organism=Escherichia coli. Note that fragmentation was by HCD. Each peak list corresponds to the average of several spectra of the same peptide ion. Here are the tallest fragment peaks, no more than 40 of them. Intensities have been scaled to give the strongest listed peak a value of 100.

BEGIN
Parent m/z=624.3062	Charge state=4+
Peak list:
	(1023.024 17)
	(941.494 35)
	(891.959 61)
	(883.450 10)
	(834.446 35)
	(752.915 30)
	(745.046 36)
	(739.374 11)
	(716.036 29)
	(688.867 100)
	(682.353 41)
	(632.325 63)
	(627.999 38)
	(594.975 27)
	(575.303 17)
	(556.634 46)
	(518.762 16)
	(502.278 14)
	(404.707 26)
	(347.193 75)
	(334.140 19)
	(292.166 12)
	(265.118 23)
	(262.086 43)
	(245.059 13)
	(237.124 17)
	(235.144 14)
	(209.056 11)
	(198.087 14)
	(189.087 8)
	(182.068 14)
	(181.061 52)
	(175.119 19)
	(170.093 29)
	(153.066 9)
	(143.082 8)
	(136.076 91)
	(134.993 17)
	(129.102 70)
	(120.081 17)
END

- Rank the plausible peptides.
  NM(ox)STYVDYKINLLDDNRFTR
Confidence: secure, 99%

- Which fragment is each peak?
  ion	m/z
y11^2	688.87
imm(Y)	136.08
y5^2	347.19
y10^2	632.33
y14^2	891.96
y13^3	556.63
b2	262.09
y16^3	682.35
y15^3	628.00
y18^3	745.05
y15^2	941.49
y13^2	834.45
y12^2	752.92
y17^3	716.04
y14^3	594.98
y6^2	404.71
TY internal	265.12
y1	175.12
y16^2	1023.02
imm(F)	120.08
TY-CO internal	237.12
y9^2	575.30
y8^2	518.76
b2-CH4SO	198.09
y12^3	502.28
b2-NH3	245.06
YK internal	292.17
y14-NH3^2	883.45
ST internal	189.09

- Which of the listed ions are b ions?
  b2.

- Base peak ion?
  Identity of m/z 688.867: y11^2 - the last 11 residues (INLLDDNRFTR), charge 2+.

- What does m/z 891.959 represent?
  For m/z 891.959, the assignment is y14^2: the last 14 residues (DYKINLLDDNRFTR), charge 2+.